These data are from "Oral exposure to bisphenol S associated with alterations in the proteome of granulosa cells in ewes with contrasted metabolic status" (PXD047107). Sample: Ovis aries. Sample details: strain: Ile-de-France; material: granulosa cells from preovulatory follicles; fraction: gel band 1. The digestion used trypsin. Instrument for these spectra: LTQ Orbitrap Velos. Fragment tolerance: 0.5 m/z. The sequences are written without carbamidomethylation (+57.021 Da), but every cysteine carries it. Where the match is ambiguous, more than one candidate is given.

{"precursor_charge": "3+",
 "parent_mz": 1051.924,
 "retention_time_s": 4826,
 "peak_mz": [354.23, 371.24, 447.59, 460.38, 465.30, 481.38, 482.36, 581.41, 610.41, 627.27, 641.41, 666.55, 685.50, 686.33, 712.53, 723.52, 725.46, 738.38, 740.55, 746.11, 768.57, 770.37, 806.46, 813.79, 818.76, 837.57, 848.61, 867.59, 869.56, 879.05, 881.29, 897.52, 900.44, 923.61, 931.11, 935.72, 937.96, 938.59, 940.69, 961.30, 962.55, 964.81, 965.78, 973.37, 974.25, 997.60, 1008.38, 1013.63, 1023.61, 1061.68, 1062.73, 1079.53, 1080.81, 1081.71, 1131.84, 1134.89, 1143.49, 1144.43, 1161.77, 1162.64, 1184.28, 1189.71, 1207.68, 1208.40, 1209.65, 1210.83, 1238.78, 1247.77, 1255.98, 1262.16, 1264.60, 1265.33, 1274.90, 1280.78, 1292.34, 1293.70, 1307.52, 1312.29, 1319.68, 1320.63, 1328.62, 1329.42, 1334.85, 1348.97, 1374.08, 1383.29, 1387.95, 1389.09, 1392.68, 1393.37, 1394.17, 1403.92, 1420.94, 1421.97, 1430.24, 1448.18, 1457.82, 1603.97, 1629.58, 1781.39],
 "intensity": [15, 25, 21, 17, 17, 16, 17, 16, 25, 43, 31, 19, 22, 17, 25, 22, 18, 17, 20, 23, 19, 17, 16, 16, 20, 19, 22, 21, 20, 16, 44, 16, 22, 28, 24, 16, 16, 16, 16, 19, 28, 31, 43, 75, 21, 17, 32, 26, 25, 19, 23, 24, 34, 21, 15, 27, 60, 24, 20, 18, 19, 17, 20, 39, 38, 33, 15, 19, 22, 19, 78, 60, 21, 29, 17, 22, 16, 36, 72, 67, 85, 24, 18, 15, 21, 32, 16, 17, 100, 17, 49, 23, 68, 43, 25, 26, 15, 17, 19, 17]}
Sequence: NQQKQLEQVIAINLLPSRDTQYLSLIK
Estimated confidence: 0.99
Mods: none
Calculated mass: 3152.7557 Da
Matched intensity: 40%
Cleavages seen: 14 of 26
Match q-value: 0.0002
Residues whose order the peaks leave open: N1-Q3, V9-I10, N13-L15, P16-R18, T20-L23, S24-L25, I26-K27
Ions assigned: 460.38 [y4]; 965.78 [y8]; 1080.81 [y9 +D]; 1420.94 [y12 +PSR]; 881.29 [y15²⁺ +NLL]; 937.96 [y16²⁺ +I]; 973.37 [y17²⁺ +A]; 1079.53 [y19²⁺ +VI]; 1143.49 [y20²⁺ +Q]; 1264.60 [y22²⁺ +LE]; 1328.62 [y23²⁺ +Q]; 1392.68 [y24²⁺ +K]; 371.24 [b3 +NQQ]; 627.27 [b5 +KQ]; 740.55 [b6 +L]; 869.56 [b7 +E]; 997.60 [b8 +Q]; 1280.78 [b11 +VIA]; 1394.17 [b12 +I]; 867.59 [b15²⁺ +NLL]; 1448.18 [b25²⁺]; 1062.73 [y9-H2O]; 1403.92 [y12-NH3]; 354.23 [b3-NH3]; 481.38 [b4-H2O]; 482.36 [b4-NH3]; 610.41 [b5-NH3]; 723.52 [b6-NH3]; 1081.71 [y9 iso1]; 1421.97 [y12 iso1]